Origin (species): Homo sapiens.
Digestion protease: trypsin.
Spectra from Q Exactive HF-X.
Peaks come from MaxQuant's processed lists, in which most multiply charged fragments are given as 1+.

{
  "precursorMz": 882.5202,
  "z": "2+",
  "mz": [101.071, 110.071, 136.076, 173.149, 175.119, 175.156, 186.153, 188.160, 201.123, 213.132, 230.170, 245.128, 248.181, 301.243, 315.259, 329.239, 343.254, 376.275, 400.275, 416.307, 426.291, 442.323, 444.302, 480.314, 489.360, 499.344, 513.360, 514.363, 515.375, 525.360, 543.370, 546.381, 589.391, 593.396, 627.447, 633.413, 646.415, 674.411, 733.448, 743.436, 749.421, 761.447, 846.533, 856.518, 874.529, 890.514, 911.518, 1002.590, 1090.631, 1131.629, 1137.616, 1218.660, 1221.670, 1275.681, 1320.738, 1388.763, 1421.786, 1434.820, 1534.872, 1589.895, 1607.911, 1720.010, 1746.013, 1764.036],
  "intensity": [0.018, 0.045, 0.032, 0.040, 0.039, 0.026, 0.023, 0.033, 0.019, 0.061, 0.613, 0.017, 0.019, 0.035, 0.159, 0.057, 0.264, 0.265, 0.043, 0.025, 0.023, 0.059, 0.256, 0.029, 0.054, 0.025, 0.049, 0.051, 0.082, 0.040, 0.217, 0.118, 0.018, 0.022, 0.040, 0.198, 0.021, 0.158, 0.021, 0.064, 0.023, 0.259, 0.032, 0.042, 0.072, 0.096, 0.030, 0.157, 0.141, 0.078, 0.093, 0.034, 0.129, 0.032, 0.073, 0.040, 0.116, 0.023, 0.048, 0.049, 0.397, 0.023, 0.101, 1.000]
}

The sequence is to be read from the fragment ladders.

Precursor m/z 882.5202, charge 2+, neutral mass 1763.026 Da.

y-ion ladder, read starting at the C-terminus, from H2O plus a proton (19.018):
y1 376.275: +357.257 = K(+229.16)
y2 489.360: +113.085 = L/I
y3 546.381: +57.021 = G
y4 633.413: +87.032 = S
y6 890.514: +257.101 = a gap that fits A + W, or C(+57.02) + P, or E + Q (order open)
y8 1090.631: +200.117 = a gap that fits L/I + S, or T + V (order open)
y9 1221.670: +131.039 = M
y10 1320.738: +99.068 = V
y11 1421.786: +101.048 = T
Last y ion to whole peptide (MH+): 342.25 = L/I with the terminal +229.16

b ions, from the N-terminus, starting at a proton (1.007):
b1 343.254: +342.247 = L/I with the terminal +229.16
b2 444.302: +101.048 = T
b3 543.370: +99.068 = V
b4 674.411: +131.041 = M
b5 761.447: +87.036 = S
b6 874.529: +113.082 = L/I
b7 1002.590: +128.061 = Q
b8 1131.629: +129.039 = E
b9 1218.660: +87.031 = S
b10 1275.681: +57.021 = G
b11 1388.763: +113.082 = L/I
Between the last b ion and the whole peptide (MH+ - H2O): 357.26 = K(+229.16)

Answer: the peptide is (tmt)-LTVMSLQESGLK(tmt), with calculated mass 1763.027 Da. The steps do not tell L from I, so the letters chosen there are not shown by the ladders.

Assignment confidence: 99%
Peak annotations: 101.07 is imm(Q); 201.12 is int. TV; 230.17 is cleaved tag; 315.26 is a1; 343.25 is b1; 376.28 is y1; 416.31 is a2; 426.29 is b2-H2O; 444.30 is b2; 489.36 is y2; 515.38 is a3; 525.36 is b3-H2O; 543.37 is b3; 546.38 is y3; 633.41 is y4; 646.42 is a4; 674.41 is b4; 733.45 is a5; 743.44 is b5-H2O; 761.45 is b5; 846.53 is a6; 856.52 is b6-H2O; 874.53 is b6; 890.51 is y6; 1002.59 is b7; 1090.63 is y8; 1131.63 is b8; 1218.66 is b9; 1221.67 is y9; 1275.68 is b10; 1320.74 is y10; 1388.76 is b11; 1421.79 is y11; 1764.04 is precursor